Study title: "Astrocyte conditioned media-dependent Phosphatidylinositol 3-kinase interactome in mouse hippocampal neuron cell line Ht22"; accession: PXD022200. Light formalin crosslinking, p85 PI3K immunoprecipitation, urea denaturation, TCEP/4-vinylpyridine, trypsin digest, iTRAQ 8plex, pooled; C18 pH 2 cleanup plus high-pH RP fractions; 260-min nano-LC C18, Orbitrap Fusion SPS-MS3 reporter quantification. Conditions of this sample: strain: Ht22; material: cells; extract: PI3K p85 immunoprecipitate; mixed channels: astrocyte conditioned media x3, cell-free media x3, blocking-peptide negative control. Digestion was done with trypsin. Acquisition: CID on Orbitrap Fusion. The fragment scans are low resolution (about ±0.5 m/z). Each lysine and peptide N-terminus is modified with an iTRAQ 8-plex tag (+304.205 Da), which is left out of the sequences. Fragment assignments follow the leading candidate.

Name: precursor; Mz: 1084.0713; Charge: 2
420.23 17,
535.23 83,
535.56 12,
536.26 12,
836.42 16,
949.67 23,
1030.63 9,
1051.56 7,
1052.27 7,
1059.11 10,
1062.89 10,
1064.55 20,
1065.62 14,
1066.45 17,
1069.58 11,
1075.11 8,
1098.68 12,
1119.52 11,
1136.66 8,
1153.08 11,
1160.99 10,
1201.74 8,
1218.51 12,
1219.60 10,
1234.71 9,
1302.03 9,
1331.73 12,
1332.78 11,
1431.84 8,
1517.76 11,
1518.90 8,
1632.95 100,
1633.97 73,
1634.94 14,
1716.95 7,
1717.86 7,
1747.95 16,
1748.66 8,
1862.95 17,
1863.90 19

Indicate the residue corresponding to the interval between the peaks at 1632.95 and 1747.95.
The gap equals 115.00 and corresponds to aspartate (D), which has a residue mass of 115.03.

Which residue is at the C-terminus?
That is lysine (K).

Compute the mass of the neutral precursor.
2166.128 Da, found by subtracting 1.00728 from the m/z and multiplying the difference by 2.

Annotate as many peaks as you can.
836.42 y5
949.67 y6
1632.95 y13
1747.95 y14
420.23 b1
535.23 b2
1119.52 b8
1218.51 b9
1331.73 b10
1517.76 b12
1716.95 b14
1030.63 y7-H2O
1431.84 y11-NH3
1075.11 prec-H2O++
1219.60 b9 iso1
1332.78 b10 iso1
1633.97 y13 iso1
1717.86 b14 iso1

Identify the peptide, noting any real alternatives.
DDPSQSANVLGEAQK
Chance of being right: 0.99
Close rivals: none in contention